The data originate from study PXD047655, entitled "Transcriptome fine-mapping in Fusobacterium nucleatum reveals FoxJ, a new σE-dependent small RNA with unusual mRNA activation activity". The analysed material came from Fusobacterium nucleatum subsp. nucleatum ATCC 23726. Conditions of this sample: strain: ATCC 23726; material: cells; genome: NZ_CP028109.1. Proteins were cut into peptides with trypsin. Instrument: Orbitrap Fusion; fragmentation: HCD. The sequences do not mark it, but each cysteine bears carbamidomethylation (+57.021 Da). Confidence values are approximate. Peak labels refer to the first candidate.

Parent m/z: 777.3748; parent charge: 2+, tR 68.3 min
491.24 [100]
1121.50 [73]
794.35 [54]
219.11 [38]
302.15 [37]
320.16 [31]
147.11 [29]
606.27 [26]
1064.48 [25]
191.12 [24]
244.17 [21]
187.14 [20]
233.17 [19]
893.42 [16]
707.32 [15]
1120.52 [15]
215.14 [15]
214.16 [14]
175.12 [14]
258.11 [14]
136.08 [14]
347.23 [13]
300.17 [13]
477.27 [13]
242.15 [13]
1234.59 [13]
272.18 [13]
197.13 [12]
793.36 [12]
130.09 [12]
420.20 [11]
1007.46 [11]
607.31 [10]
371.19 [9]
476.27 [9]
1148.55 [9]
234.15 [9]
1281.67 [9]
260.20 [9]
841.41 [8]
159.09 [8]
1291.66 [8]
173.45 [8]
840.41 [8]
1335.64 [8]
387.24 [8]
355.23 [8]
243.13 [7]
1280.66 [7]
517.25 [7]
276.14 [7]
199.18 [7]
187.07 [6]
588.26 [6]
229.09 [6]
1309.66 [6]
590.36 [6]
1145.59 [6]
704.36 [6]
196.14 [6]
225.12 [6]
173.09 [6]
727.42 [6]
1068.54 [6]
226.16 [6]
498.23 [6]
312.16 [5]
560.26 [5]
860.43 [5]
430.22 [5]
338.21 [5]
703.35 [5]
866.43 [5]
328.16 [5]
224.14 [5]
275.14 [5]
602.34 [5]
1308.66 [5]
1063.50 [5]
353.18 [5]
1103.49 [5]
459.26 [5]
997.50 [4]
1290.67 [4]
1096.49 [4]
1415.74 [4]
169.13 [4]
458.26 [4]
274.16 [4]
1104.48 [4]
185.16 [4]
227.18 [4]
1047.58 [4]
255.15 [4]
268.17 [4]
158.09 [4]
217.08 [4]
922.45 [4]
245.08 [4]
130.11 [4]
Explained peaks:
- 158.09: y1-17
- 173.09: int AT
- 175.12: y1
- 187.07: int N[+0.9840]A
- 187.14: int TL-28
- 191.12: a2
- 197.13: int TL-18
- 215.14: int TL
- 217.08: int TN[+0.9840]
- 219.11: b2
- 229.09: int GGN
- 302.15: b3-18
- 320.16: b3
- 328.16: int GGNV
- 420.20: y4
- 491.24: y5
- 606.27: y6
- 707.32: y7
- 794.35: y8
- 893.42: y9
- 1007.46: y10
- 1064.48: y11
- 1103.49: y12-18
- 1104.48: y12-17
- 1121.50: y12
- 1234.59: y13
- 1335.64: y14
Peptide: FATLGGNVSTN[+0.9840]AGGMR - 0.99
PTMs: deamidation on N11
Molecular formula: C64H104N20O23S
Calculated mass: 1552.7304 Da
Explained intensity: 51%
Cleavages seen: 12 of 15
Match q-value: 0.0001
Species: Fusobacterium nucleatum
Order taken from the database: F1-A2, G13-M15